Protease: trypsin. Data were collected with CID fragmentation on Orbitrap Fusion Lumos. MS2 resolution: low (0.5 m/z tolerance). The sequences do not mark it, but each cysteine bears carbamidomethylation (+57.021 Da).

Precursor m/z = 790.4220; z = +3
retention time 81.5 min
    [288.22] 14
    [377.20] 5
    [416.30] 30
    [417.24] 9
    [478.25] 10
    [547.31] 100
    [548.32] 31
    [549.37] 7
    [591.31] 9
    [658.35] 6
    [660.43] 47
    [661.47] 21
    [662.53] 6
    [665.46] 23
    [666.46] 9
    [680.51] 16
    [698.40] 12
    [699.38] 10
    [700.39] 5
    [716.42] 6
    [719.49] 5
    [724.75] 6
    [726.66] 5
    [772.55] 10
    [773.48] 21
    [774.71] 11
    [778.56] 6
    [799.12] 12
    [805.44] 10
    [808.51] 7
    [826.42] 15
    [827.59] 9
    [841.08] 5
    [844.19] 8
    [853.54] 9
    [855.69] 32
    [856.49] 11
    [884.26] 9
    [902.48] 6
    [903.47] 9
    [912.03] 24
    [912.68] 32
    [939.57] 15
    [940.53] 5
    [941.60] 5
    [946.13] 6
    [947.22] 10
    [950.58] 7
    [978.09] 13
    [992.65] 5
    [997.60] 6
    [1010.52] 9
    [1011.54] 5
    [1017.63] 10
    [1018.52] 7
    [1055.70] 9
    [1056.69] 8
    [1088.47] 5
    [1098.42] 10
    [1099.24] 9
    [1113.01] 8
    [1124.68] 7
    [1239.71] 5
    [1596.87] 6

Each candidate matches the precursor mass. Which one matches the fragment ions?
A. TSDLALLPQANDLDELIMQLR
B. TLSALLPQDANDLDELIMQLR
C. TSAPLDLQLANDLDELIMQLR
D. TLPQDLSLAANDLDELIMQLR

The answer is C, TSAPLDLQLANDLDELIMQLR. Compare the matched b and y ions: 15 for A, 13 for B, 18 for C and 13 for D.

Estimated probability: 99%
Annotation:
288.22,y2
416.30,y3
547.31,y4
660.43,y5
773.48,y6
902.48,y7
1017.63,y8
680.51,y11^2
772.55,y13^2
950.58,y16^2
1055.70,y18^2
698.40,b7
826.42,b8
939.57,b9
1010.52,b10
1124.68,b11
1239.71,b12
1596.87,b15
799.12,b15^2
855.69,b16^2
912.03,b17^2
1098.42,b20^2
808.51,b8-18
992.65,b10-18
903.47,b17-18^2 or b17-17^2
417.24,y3 M+1
548.32,y4 M+1
661.47,y5 M+1
827.59,b8 M+1
940.53,b9 M+1
1011.54,b10 M+1
1018.52,y8 M+1